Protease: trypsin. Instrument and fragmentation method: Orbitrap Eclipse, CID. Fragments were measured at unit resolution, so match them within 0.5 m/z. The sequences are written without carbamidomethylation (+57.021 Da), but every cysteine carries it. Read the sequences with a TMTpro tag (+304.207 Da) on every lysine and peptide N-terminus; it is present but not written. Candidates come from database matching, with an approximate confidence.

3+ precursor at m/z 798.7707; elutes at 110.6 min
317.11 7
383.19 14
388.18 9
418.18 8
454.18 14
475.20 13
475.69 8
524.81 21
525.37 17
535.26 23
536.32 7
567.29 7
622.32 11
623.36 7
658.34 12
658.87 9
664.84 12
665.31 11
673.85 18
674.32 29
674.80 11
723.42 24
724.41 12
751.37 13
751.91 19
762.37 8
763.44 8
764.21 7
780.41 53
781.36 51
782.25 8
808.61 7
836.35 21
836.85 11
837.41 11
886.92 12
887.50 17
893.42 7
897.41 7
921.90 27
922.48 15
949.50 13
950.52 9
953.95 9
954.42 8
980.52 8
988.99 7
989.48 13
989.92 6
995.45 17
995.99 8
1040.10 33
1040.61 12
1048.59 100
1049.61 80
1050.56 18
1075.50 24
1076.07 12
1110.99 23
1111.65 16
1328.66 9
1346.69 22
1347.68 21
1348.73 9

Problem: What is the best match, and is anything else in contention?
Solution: TMLDALVPAVDALGTSFAAAR, 99%

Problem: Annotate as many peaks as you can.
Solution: 317.11 -> y3; 388.18 -> y4; 535.26 -> y5; 536.32 -> y5 isotope; 622.32 -> y6; 658.34 -> b10^2; 664.84 -> y14-18^2; 674.32 -> y14^2; 723.42 -> y7 or y15^2; 751.91 -> b12^2; 762.37 -> y8-18; 763.44 -> y8-17; 780.41 -> y8; 836.35 -> b5 or b14^2; 886.92 -> b15^2; 893.42 -> y9; 949.50 -> b6; 950.52 -> b6 isotope; 1048.59 -> b7; 1049.61 -> b7 isotope; 1328.66 -> y14-18; 1346.69 -> y14; 1347.68 -> y14 isotope

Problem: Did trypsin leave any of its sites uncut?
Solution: No.

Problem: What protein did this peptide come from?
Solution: Phosphoenolpyruvate-dihydroxyacetone phosphotransferase, ADP-binding subunit DhaL (KY5_0812, A0A291Q251), residues 128 to 148.

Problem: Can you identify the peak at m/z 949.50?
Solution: m/z 949.50, ion b6, the first 6 residues (TMLDAL), charge 1+.

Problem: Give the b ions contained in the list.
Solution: b6, b7, b10, b12 and b15.